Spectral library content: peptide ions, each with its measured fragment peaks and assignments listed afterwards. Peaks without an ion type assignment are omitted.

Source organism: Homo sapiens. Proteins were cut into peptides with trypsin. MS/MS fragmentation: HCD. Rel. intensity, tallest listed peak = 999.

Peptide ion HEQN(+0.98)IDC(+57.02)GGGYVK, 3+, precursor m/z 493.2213
```
110.072(239) "immonium H"
129.103(147) "y(1)-H2O"
130.087(156) "y(1)-NH3"
133.044(296) "immonium C(cam)"
136.077(309) "immonium Y"
147.114(255) "y(1)"
201.125(79) "internal N(+0.98)I-CO"
218.061(52) "internal C(+57.02)G"
229.120(56) "internal N(+0.98)I"
239.115(58) "a(2)"
246.183(163) "y(2)"
249.099(75) "b(2)-H2O"
255.602(52) "b(4)++"
262.152(196) "y(5)++"
267.110(367) "b(2)"
276.066(54) "internal DC(+57.02)"
278.115(74) "internal GGY"
335.137(97) "internal GGGY"
370.675(73) "y(7)++"
377.157(149) "b(3)-H2O"
395.168(162) "b(3)"
466.269(71) "y(4)"
510.198(999) "b(4)"
523.292(180) "y(5)"
580.313(445) "y(6)"
595.289(73) "a(5)"
623.282(171) "b(5)"
738.310(166) "b(6)"
740.342(214) "y(7)"
855.372(147) "y(8)"
```
How sure: 95%

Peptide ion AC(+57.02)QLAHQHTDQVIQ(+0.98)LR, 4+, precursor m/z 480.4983
```
101.072(313) "immonium Q"
110.072(372) "immonium H"
133.044(146) "immonium C(cam)"
158.093(177) "y(1)-NH3"
175.120(519) "y(1)"
204.081(142) "a(2)"
232.077(314) "b(2)"
288.205(999) "y(2)"
289.098(163) "internal C(+57.02)Q"
360.135(125) "b(3)"
399.238(128) "y(3)-H2O"
417.248(948) "y(3)"
530.333(986) "y(4)"
581.761(404) "b(10)++"
629.403(207) "y(5)"
645.790(466) "b(11)++"
646.291(496) "b(11)++ isotope"
```
How sure: 99%